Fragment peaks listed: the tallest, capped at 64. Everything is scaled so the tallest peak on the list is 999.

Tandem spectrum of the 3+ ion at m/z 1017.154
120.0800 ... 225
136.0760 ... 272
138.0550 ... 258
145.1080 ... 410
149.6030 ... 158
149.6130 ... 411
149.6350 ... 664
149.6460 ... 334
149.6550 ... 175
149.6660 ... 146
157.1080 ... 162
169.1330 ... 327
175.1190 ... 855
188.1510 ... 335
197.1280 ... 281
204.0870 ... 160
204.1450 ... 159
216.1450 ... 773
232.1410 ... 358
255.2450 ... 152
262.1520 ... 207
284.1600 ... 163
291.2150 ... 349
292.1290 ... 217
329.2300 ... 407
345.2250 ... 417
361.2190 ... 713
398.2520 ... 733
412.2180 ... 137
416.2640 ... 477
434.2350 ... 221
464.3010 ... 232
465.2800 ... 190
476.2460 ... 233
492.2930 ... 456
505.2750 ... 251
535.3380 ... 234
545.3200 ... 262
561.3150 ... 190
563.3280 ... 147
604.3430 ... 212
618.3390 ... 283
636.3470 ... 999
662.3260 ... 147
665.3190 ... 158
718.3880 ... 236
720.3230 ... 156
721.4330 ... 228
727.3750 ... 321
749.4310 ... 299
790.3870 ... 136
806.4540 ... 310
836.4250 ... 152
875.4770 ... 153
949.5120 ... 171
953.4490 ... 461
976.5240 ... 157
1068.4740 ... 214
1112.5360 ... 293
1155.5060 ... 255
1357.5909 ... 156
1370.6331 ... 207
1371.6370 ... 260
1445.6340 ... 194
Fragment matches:
ion	m/z
immonium F	120.0800
immonium Y	136.0760
tag ion	145.1080
y1-18	157.1080
PV-28 internal	169.1330
y1	175.1190
PV internal	197.1280
a1	204.1450
b1	232.1410
y2	262.1520
PVS internal	284.1600
YQ internal	292.1290
b2	345.2250
y3	361.2190
PVSQ internal	412.2180
a3	464.3010
y4	476.2460
b3	492.2930
b4-18	561.3150
b5-18	618.3390
b5	636.3470
y5	662.3260
a6	721.4330
b6	749.4310
y6	790.3870
b7	806.4540
b8-18	875.4770
y7	953.4490
b9-18	976.5240
y8	1068.4740
y9	1155.5060
y11	1357.5909
Candidate sequences: {"[iTRAQ4plex]-SIFSGIGSTAEPVSQSTTSDYQWDVSR": "confident, 99%"}
Modified residues: an iTRAQ 4-plex tag on the N-terminus | Monoisotopic mass: 3048.4434 Da | Share of listed intensity explained: 52% | Bond coverage: 16 of 26 | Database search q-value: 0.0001 | Organism: Mus musculus

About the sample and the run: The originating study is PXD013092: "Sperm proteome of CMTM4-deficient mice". The sample was obtained from Mus musculus. enzyme=trypsin. What were the spectra measured on? Q Exactive.